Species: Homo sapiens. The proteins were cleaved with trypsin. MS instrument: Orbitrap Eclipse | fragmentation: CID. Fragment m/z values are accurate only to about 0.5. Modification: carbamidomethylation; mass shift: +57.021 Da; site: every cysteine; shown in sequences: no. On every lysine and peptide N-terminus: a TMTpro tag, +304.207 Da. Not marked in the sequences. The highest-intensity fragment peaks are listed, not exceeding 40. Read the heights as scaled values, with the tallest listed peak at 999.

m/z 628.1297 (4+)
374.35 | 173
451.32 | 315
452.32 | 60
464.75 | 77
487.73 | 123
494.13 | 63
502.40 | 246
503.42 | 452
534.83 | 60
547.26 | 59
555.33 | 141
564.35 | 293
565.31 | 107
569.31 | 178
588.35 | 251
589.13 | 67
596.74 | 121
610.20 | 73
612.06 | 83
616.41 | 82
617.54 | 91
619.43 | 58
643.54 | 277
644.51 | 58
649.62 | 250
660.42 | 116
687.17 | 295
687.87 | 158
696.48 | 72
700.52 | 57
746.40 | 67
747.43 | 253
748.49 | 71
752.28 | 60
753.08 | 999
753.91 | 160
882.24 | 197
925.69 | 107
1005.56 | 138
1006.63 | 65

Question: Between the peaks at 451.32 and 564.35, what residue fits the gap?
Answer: They sit 113.03 apart, and that matches leucine or isoleucine (L/I) (residue mass 113.08).

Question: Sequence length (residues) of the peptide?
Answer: 14 residues.

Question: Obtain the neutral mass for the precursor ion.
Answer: 2508.490 Da, the result of (m/z minus 1.00728) times 4.

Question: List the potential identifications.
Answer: QNISPDKIPWSALK
Conf.: 99%
Also possible: nothing close

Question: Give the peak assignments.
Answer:
m/z 374.35: b4++
m/z 451.32: y1
m/z 452.32: y1 isotope
m/z 503.42: y6++
m/z 547.26: b2
m/z 564.35: y2
m/z 565.31: y2 isotope
m/z 617.54: y11+++ or y3-H2O
m/z 660.42: b3
m/z 696.48: b7++
m/z 747.43: b4
m/z 748.49: b4 isotope
m/z 753.08: b8++
m/z 882.24: y10++
m/z 925.69: y11++
m/z 1005.56: y6
m/z 1006.63: y6 isotope

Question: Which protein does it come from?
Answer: Cytoplasmic dynein 1 heavy chain 1 (DYNC1H1, Q14204), residues 4231 to 4244.

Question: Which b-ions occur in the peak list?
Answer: b2, b3, b4, b7 and b8.

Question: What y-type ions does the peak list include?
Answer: y1, y2, y6, y10 and y11.

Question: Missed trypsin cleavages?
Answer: No cut occurred after K7, so the count is 1.